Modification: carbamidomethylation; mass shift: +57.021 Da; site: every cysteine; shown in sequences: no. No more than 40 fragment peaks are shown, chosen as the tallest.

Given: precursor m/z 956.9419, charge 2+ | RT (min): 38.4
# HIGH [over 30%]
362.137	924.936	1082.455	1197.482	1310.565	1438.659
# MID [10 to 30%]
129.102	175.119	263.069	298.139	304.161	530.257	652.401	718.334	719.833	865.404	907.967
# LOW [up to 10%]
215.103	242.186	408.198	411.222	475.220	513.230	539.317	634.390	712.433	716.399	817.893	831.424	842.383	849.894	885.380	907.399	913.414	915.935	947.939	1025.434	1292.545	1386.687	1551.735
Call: VDM[+15.9949]LKLDGCFSTPEER 0.99
Precursor mass error: -0.7 ppm; Bond coverage: 13 of 15; Source protein: Alpha-N-acetylgalactosaminidase (NAGA, P17050); Species: Homo sapiens; Residues whose order the peaks leave open: S11-T12, P13-E14
Ion assignments: 1310.565 is y11, 1197.482 is y10, 1082.455 is y9, 362.137 is b3, 924.936 is precursor-64^2+, 1438.659 is y12, 530.257 is y4, 719.833 is y12^2+, 298.139 is b3-64, 175.119 is y1, 304.161 is y2, 652.401 is b6-64, 865.404 is y7, 718.334 is y6, 263.069 is int(DM[+15.9949]), 849.894 is y14^2+, 1025.434 is y8, 475.220 is b4, 242.186 is int(LK), 817.893 is y14-64^2+, 1551.735 is y13, 539.317 is b5-64, 215.103 is b2, 716.399 is b6, 411.222 is b4-64, 831.424 is b7, 947.939 is precursor-18^2+, 907.399 is y15^2+, 1292.545 is y11-18

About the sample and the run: In terms of species, the sample is from Homo sapiens. Conditions of this sample: clinical group: histologically normal; time: fetal; material: testis; extract: basic reversed-phase peptide fractionation; method: basic reversed-phase fractionation, LTQ Orbitrap Elite; fraction: 09. The protease used was trypsin. Acquired with HCD fragmentation.